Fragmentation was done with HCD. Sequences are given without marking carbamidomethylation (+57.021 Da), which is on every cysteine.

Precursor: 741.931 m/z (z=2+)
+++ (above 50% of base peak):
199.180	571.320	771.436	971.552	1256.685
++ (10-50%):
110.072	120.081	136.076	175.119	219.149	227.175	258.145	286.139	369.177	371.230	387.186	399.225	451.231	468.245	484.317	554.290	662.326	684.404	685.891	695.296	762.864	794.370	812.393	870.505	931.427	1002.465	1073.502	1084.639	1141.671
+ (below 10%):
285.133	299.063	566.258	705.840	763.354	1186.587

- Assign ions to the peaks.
  175.12 y1, 199.18 a2, 227.18 b2, 286.14 int. LN(deam)G, 371.23 a4, 387.19 int. N(deam)GLT, 399.23 b4, 554.29 y5-NH3, 571.32 y5, 684.40 y6, 771.44 y7, 870.51 y8, 971.55 y9, 1084.64 y10, 1256.69 y12

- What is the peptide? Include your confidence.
  ILN(deam)GLTVSIPGLER
How sure: 0.99

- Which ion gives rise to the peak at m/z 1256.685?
  At m/z 1256.685: y12, corresponding to the last 12 residues (NGLTVSIPGLER), charge 1+.